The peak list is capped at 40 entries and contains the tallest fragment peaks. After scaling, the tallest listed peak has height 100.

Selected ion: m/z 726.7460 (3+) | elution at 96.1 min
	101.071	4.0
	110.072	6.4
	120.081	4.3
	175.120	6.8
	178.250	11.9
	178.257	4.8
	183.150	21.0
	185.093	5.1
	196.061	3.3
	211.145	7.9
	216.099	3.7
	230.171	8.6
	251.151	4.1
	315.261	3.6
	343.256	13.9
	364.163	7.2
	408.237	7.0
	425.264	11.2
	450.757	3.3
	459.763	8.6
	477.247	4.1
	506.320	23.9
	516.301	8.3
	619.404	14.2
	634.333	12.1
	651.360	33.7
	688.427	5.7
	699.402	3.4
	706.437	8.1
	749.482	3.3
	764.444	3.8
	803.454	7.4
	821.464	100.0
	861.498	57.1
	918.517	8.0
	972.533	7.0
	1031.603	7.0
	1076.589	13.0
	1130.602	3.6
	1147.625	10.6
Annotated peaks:
- y1 +R, 175.120
- y3 +HL, 425.264
- y5 +PE, 651.360
- y6 +I, 764.444
- y7 +P, 861.498
- y9 +SQ, 1076.589
- y10 +A, 1147.625
- b1 +(+229.16)-L, 343.256
- b2 +Y, 506.320
- b3 +I, 619.404
- b4 +S, 706.437
- b5 +D, 821.464
- b6 +P, 918.517
- b7 +I, 1031.603
- y3-NH3, 408.237
- y5-NH3, 634.333
- y8-NH3, 972.533
- y10-NH3, 1130.602
- b4-H2O, 688.427
- b5-H2O, 803.454
- a1, 315.261
- int(PI-CO), 183.150
- int(PI), 211.145
- int(SQ), 216.099
- int(HL), 251.151
- int(PEH), 364.163
- int(IPEH), 477.247
- imm Q, 101.071
- imm H, 110.072
- intact tag, 230.171
Matches:
1) (+229.16)-LYISDPIASQPIPEHLR | 99%
Mods: a TMT 6/10/11-plex tag on the N-terminus
Molecular formula: C97[13C]4H161N24[15N]O28
Calculated mass: 2177.2047 Da
Precursor mass error: +5.2 ppm
Cleavages seen: 13 of 16
From protein: Methyltransferase type 11 (Dhaf_1914, B8FR39)
Position in protein: 170-186

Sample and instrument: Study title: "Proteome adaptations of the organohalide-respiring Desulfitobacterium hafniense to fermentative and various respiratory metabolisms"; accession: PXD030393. The material is from Desulfitobacterium hafniense DCB-2. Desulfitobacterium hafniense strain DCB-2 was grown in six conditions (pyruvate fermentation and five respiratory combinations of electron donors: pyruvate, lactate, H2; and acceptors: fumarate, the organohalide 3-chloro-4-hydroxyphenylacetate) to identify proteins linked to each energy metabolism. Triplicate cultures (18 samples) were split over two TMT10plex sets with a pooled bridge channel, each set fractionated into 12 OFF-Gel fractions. Recorded for this sample: strain: DCB-2; material: cells; extract: OFF-Gel peptide fraction; fraction: 04. Cleaved with trypsin. For these measurements the instrument was Orbitrap Fusion Lumos and fragmentation was done by HCD.